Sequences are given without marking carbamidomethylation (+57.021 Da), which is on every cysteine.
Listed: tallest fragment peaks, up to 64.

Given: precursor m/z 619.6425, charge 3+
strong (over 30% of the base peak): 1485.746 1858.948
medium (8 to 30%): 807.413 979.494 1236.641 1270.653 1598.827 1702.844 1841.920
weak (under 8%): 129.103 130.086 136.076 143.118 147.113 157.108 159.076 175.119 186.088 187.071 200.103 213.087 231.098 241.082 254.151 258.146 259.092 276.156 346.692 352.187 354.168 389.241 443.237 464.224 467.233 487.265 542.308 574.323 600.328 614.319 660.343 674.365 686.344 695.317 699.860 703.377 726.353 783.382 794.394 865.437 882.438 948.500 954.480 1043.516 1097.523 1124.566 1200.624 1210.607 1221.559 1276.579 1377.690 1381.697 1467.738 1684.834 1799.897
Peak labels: 147.11: y(1) +K | 276.16: y(2) +E | 389.24: y(3) +L | 703.38: y(5) +WQ | 1043.52: y(8) +PQD | 1270.65: y(10) +AR | 699.86: y(11)(2+) +Q | 1485.75: y(12) +S | 1598.83: y(13) +I | 259.09: b(2) +EE | 129.10: y(1)-H2O | 130.09: y(1)-NH3 | 258.15: y(2)-H2O | 686.34: y(5)-NH3 | 1381.70: y(11)-NH3 | 1467.74: y(12)-H2O | 241.08: b(2)-H2O | 354.17: b(3)-H2O | 231.10: a(2) | 443.24: internal SQAR
Match: EEISQARPQDWQLEK, confident, 99%
Chemical formula: C80H125N23O28
Monoisotopic mass: 1855.9064 Da
Mass error: -0.4 ppm
Explained intensity: 26%
Bonds covered: 9 of 14
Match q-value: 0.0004
Organism: Enterobacter cloacae
Order taken from the database: A6-R7, P8-D10, W11-Q12

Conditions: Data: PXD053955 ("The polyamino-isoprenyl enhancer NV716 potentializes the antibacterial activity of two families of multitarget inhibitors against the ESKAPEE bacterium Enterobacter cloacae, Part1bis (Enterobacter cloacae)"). The sample under study is from Enterobacter cloacae. Conditions of this sample: strain: ATCC 23355; material: cell lysate; extract: streptavidin enrichment of click-labelled proteins. The digesting enzyme was trypsin. Measured on Q Exactive Plus. Charge deconvolution was applied to those fragments whose charge was readable.